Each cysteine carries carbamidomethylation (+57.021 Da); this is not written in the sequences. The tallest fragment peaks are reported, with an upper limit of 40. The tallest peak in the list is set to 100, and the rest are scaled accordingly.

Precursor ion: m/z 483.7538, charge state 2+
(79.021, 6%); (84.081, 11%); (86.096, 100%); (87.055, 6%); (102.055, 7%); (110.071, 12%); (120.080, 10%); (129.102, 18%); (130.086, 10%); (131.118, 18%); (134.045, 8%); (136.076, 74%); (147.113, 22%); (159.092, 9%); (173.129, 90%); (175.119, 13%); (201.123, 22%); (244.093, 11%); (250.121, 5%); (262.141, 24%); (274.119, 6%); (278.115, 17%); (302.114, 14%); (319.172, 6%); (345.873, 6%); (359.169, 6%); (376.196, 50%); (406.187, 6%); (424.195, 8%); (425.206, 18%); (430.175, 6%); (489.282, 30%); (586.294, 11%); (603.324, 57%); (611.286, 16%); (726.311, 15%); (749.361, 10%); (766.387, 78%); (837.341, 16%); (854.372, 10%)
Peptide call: SLYNLGGSR (prob. 0.99)
Precursor error: +0.0 ppm
Intensity explained: 67%
Protein: Keratin, type II cytoskeletal 1b (KRT77, Q7Z794)
Protein positions: 60-68
Order not fixed by the main ion series: S1-L2, G7-S8
Explained peaks: immonium L/I at 86.096, immonium N at 87.055, immonium Y at 136.076, a2 at 173.129, y1 at 175.119, b2 at 201.123, internal YN-CO at 250.121, internal YN at 278.115, y3 at 319.172, y4-NH3 at 359.169, y4 at 376.196, y5 at 489.282, y6-NH3 at 586.294, y6 at 603.324, y7-NH3 at 749.361, y7 at 766.387

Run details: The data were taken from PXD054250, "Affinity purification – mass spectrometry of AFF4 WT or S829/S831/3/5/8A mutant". Sample: Homo sapiens. Recorded for this sample: strain: HEK293T; material: cells; treatment: insulin; dose: 100 nM; time: 30 min; extract: anti-FLAG immunoprecipitation. Peptides were generated by digestion with trypsin. Mass spectrometer used: Orbitrap Fusion Lumos. Processing: isotope clusters collapsed and converted to charge 1; other peaks left as measured.